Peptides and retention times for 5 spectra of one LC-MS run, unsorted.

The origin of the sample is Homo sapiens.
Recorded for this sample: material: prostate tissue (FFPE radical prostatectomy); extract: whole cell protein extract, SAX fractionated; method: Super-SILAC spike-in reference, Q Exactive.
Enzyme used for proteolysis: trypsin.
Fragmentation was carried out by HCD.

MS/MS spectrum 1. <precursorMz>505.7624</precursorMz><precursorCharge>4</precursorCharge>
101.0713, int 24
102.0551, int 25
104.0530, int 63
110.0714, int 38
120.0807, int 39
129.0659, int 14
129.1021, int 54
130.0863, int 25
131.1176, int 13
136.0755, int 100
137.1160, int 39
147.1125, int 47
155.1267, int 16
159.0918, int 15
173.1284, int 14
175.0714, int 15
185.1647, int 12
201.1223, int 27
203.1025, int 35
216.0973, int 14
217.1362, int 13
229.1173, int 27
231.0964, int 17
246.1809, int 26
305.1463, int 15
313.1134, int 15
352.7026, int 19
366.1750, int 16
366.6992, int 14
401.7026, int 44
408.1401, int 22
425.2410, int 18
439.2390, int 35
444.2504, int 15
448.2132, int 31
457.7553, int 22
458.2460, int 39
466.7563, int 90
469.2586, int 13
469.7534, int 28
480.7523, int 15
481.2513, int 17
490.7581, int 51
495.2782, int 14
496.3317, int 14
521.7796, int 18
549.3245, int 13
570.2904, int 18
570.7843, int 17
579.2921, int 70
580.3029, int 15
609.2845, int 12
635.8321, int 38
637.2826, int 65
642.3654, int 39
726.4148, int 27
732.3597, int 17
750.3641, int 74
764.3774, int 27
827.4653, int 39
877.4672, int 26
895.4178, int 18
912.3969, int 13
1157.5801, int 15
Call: TKDEYLIN(+0.98)SQTTEHIVK 95%
Identified fragments: 136.0755 [immonium Y], 750.3641 [b6], 579.2921 [y10(2+)], 637.2826 [b5], 129.1021 [y1-H2O], 147.1125 [y1], 827.4653 [y7], 635.8321 [y11(2+)], 110.0714 [immonium H], 469.7534 [y8-NH3(2+)], 726.4148 [y6], 246.1809 [y2], 130.0863 [y1-NH3], 102.0551 [immonium E], 101.0713 [immonium Q], 408.1401 [internal-DEY], 570.2904 [y10-H2O(2+)], 521.7796 [y9(2+)], 570.7843 [y10-NH3(2+)], 732.3597 [b6-H2O], 1157.5801 [y10], 469.2586 [y8-H2O(2+)], 609.2845 [a5]
tR = 97.2 min

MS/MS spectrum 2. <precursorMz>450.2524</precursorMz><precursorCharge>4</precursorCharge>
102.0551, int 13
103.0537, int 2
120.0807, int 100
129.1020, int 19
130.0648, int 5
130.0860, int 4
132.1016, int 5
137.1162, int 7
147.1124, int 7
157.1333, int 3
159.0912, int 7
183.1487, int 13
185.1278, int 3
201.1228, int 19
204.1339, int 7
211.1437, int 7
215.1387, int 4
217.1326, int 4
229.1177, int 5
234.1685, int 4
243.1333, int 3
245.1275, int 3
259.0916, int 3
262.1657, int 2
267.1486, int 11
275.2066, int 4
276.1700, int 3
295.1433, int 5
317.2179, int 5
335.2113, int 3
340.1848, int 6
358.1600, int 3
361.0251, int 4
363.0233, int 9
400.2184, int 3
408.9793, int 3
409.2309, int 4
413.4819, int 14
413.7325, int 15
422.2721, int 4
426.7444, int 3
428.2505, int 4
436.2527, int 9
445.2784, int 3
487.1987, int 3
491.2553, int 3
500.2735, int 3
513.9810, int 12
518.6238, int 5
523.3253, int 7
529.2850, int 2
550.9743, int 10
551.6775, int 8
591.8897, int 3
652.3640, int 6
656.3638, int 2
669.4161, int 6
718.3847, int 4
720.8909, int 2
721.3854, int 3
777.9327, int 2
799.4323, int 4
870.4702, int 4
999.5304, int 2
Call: FPLEKALEAFETFKK 99%
Identified fragments: 120.0807 [immonium F], 129.1020 [y1-H2O], 413.7325 [y14(4+) iso1], 413.4819 [y14(4+)], 102.0551 [immonium E], 183.1487 [internal-PL-CO], 267.1486 [y6(3+)], 550.9743 [y14(3+)], 147.1124 [y1], 523.3253 [y4], 211.1437 [internal-PL], 340.1848 [internal-PLE], 652.3640 [y5], 518.6238 [y13(3+)], 217.1326 [a2], 870.4702 [y7], 422.2721 [y3], 799.4323 [y6], 275.2066 [y2], 215.1387 [internal-LE-CO], 130.0860 [y1-NH3], 276.1700 [internal-FK], 500.2735 [b9(2+)], 245.1275 [b2], 243.1333 [internal-LE], 157.1333 [internal-AL-CO], 491.2553 [y8-H2O(2+)], 185.1278 [internal-AL], 400.2184 [y6(2+)], 720.8909 [y12(2+)], 656.3638 [y11(2+)], 262.1657 [y4(2+)]
tR = 174.7 min

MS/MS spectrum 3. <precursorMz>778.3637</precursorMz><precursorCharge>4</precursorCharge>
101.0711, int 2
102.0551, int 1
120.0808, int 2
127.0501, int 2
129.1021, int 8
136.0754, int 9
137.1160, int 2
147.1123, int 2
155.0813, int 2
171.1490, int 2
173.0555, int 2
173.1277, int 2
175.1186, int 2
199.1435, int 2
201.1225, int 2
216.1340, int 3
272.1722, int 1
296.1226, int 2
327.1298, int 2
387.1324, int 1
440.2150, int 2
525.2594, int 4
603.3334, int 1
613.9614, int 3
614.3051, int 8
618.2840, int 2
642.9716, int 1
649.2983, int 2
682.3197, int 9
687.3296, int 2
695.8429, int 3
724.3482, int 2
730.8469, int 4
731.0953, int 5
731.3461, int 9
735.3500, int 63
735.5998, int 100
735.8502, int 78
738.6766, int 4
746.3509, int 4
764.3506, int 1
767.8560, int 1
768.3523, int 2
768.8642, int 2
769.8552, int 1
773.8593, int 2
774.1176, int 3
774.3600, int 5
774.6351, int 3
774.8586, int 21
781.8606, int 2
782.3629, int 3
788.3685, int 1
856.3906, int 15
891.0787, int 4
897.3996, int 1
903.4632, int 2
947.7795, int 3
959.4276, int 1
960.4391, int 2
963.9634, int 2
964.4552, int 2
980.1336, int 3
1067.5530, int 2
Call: GDPGLGERDWTSKYGQGAGEGSTREWASR 99%
Identified fragments: 735.5998 [y27(4+) iso1], 735.8502 [y27(4+) iso2], 735.3500 [y27(4+)], 774.8586 [y15(2+)], 856.3906 [y16(2+)], 682.3197 [y13(2+)], 136.0754 [immonium Y], 891.0787 [y24(3+)], 746.3509 [y14(2+)], 738.6766 [y20(3+)], 525.2594 [y9(2+)], 980.1336 [y27(3+)], 947.7795 [y26(3+)], 613.9614 [y17(3+)], 782.3629 [b14(2+) iso1], 773.8593 [parent-H2O(4+)], 175.1186 [y1], 781.8606 [b14(2+)], 101.0711 [immonium Q], 173.0555 [b2], 440.2150 [b5], 963.9634 [y18(2+)], 327.1298 [b4], 102.0551 [immonium E], 897.3996 [b9], 642.9716 [y18(3+)]
tR = 100.6 min

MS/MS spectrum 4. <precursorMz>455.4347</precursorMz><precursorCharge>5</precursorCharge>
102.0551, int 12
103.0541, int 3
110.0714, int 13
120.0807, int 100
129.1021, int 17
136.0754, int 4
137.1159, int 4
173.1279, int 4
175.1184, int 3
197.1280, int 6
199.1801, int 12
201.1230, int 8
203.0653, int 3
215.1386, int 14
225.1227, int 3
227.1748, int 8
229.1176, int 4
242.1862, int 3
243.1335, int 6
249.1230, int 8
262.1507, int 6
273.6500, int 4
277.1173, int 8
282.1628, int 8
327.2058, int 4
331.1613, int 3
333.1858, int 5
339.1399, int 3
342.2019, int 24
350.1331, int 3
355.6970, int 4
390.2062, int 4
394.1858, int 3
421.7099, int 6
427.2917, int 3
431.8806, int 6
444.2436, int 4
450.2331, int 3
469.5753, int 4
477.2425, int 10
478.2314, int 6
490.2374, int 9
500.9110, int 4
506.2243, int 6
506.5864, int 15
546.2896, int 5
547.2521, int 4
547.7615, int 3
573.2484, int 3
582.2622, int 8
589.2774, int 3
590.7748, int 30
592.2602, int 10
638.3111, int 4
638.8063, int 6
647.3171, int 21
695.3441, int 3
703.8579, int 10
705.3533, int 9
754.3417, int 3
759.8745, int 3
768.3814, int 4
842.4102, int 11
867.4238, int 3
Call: IKSDFFELLSNHHLDSQSR 99%
Identified fragments: 120.0807 [immonium F], 590.7748 [y10(2+)], 647.3171 [y11(2+)], 215.1386 [internal-EL-CO], 110.0714 [immonium H], 199.1801 [internal-LL-CO], 102.0551 [immonium E], 842.4102 [y7], 477.2425 [y4], 703.8579 [y12(2+)], 490.2374 [y8(2+)], 705.3533 [y6], 277.1173 [internal-FE], 249.1230 [internal-FE-CO], 227.1748 [internal-LL], 582.2622 [y10-NH3(2+)], 201.1230 [internal-LS], 262.1507 [y2], 478.2314 [internal-KSDF], 431.8806 [y11(3+)], 638.8063 [y11-NH3(2+)], 243.1335 [internal-EL], 421.7099 [y7(2+)], 444.2436 [b4], 173.1279 [internal-LS-CO], 638.3111 [y11-H2O(2+)], 768.3814 [y13(2+)], 469.5753 [y12(3+)], 390.2062 [y3], 229.1176 [internal-LD], 203.0653 [internal-SD], 339.1399 [internal-SNH], 175.1184 [y1], 759.8745 [y13-NH3(2+)], 331.1613 [internal-KSD], 394.1858 [y10(3+)], 242.1862 [b2], 695.3441 [y12-NH3(2+)], 350.1331 [internal-SDF], 867.4238 [b7], 225.1227 [internal-EL-H2O]
tR = 135.6 min

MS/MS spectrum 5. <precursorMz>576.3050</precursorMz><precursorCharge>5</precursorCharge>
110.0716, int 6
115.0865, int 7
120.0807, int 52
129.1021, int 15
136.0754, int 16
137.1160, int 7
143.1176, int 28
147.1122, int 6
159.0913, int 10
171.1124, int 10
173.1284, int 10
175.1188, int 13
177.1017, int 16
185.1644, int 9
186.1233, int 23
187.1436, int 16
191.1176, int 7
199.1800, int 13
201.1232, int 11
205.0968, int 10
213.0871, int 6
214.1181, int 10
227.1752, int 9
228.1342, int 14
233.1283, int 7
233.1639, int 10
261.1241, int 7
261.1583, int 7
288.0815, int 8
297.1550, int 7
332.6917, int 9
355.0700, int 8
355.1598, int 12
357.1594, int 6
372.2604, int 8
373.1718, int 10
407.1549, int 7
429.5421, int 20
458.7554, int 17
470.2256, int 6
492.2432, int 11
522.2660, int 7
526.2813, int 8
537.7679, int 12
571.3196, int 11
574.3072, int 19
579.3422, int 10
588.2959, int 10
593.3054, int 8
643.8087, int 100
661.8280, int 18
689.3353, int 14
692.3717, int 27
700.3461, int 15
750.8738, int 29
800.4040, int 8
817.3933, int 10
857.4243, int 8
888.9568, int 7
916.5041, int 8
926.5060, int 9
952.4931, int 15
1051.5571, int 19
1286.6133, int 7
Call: GIDIHGVPYVINVTLPDEKQN(+0.98)YVHR 98%
Identified fragments: 643.8087 [y10(2+)], 750.8738 [y12(2+)], 143.1176 [a2], 692.3717 [b7], 186.1233 [internal-NV-CO], 429.5421 [y10(3+)], 574.3072 [y4], 1051.5571 [b10], 136.0754 [immonium Y], 952.4931 [b9], 700.3461 [y11(2+)], 228.1342 [internal-IN], 689.3353 [y5], 175.1188 [y1], 355.1598 [internal-DEK-H2O], 537.7679 [y8(2+)], 201.1232 [internal-VT], 214.1181 [internal-NV], 171.1124 [b2], 173.1284 [internal-VT-CO], 817.3933 [y6], 373.1718 [internal-DEK], 857.4243 [y14(2+)], 800.4040 [y13(2+)], 593.3054 [b6], 526.2813 [b10(2+)], 261.1241 [internal-PY], 1286.6133 [y10], 407.1549 [internal-QN(+0.98)Y], 233.1283 [internal-PY-CO], 297.1550 [b6(2+)], 110.0716 [immonium H], 213.0871 [internal-PD], 470.2256 [internal-PDEK]
tR = 159.0 min